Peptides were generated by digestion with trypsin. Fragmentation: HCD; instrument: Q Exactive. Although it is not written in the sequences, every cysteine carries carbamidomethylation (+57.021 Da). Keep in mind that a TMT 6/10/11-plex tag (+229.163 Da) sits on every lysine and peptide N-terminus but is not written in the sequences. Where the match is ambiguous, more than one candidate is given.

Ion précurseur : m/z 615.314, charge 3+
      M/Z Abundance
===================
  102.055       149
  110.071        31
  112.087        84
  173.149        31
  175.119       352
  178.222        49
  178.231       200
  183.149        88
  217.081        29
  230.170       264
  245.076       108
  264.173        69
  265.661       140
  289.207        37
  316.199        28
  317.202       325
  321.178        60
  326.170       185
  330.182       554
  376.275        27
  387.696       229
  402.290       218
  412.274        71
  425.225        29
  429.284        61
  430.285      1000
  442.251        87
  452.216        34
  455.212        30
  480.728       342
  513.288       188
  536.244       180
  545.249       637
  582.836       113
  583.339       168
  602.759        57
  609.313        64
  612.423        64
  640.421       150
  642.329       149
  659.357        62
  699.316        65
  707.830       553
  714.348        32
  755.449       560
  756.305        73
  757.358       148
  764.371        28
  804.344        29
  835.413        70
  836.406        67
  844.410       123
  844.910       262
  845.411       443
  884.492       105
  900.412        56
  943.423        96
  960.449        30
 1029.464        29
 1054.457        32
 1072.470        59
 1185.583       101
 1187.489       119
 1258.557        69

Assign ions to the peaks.
mz,ion
175.119,y1 +R
265.661,y4++ +AQR
659.357,y5 +E
330.182,y5++
387.696,y6++ +D
452.216,y7++ +E
960.449,y8 +G
480.728,y8++
545.249,y9++ +E
602.759,y10++ +D
707.830,y12++ +PL
764.371,y13++ +I
317.202,b1 +S
430.285,b2 +I
640.421,b4 +PL
755.449,b5 +D
884.492,b6 +E
1185.583,b9 +GED
835.413,b13++
442.251,y3-NH3
513.288,y4-NH3
642.329,y5-NH3
321.178,y5-H2O++
757.358,y6-NH3
943.423,y8-NH3
1072.470,y9-NH3
536.244,y9-H2O++
1187.489,y10-NH3
699.316,y12-NH3++
412.274,b2-H2O
289.207,a1
402.290,a2
612.423,a4
609.313,prec-H2O+++
217.081,internal-DE-CO
245.076,internal-DE
326.170,internal-PLD
455.212,internal-PLDE
102.055,immonium E
112.087,immonium R-NH3
230.170,intact tag

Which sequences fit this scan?
- SIPLDEGEDEAQRR | high

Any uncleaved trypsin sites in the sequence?
Yes: after R13 (1 in all).

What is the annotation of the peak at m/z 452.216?
At m/z 452.216 the ion is y7++, which denotes the last 7 residues (EDEAQRR), charge 2+.

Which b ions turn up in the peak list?
b1, b2, b4, b5, b6, b9 and b13.